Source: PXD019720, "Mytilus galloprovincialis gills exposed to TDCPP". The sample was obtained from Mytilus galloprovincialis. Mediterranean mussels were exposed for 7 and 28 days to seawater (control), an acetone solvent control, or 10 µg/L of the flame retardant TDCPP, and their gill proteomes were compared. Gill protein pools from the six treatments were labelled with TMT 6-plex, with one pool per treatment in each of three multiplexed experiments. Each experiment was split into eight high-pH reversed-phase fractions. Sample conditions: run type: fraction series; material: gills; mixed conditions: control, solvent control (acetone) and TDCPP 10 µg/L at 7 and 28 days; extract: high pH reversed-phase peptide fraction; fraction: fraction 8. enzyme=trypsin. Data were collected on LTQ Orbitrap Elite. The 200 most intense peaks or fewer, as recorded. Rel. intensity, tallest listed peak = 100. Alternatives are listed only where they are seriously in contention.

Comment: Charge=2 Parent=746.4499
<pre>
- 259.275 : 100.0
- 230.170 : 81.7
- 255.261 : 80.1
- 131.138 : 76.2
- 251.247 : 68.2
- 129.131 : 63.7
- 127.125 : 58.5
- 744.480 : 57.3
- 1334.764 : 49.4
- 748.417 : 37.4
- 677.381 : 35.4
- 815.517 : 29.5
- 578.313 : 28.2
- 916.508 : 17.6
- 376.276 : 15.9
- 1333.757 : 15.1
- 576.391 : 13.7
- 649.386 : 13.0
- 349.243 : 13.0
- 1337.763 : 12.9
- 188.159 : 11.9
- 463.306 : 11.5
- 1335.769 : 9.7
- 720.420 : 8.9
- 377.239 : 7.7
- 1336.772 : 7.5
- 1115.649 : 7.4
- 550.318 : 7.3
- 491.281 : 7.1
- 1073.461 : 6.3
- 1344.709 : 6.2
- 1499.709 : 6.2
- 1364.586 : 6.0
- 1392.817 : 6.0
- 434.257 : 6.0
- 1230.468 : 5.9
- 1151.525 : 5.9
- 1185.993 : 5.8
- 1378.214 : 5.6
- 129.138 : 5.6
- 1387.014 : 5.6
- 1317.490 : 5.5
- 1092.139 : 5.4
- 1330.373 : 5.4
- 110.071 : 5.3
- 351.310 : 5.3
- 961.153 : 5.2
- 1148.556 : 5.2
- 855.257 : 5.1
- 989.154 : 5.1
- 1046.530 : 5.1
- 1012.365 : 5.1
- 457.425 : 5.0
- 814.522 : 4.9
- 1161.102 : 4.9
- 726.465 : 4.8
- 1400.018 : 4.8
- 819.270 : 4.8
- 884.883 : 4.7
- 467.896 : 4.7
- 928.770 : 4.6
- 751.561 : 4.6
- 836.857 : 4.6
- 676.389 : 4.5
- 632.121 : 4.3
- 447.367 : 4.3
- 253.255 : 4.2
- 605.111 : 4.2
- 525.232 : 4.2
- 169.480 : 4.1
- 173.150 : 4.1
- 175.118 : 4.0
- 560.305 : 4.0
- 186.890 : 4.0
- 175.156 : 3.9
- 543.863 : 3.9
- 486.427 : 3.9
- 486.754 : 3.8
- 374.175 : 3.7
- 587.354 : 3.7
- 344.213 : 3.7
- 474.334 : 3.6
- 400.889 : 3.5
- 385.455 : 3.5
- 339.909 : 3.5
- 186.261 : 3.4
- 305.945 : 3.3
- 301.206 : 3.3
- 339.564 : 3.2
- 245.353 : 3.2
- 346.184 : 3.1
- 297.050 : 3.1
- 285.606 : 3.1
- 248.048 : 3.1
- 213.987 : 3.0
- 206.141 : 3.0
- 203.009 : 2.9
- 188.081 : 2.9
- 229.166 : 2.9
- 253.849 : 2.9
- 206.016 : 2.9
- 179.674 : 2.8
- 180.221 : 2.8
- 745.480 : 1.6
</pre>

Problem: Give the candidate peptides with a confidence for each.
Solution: (tmt)-FGGSVAPALSK(tmt), 99%

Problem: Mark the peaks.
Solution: 230.17 [whole tag], 131.14 [tag reporter], 129.13 [tag reporter], 127.13 [tag reporter], 744.48 [y5], 748.42 [b6], 677.38 [b5], 815.52 [y6], 578.31 [b4], 916.51 [b8], 376.28 [y1], 576.39 [y3], 649.39 [a5], 349.24 [a1], 463.31 [y2], 720.42 [a6], 377.24 [b1], 550.32 [a4], 491.28 [b3], 434.26 [b2], 129.14 [tag reporter], 726.47 [y5-H2O], 560.31 [b4-H2O], 745.48 [y5+i]

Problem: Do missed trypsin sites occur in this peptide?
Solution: None present.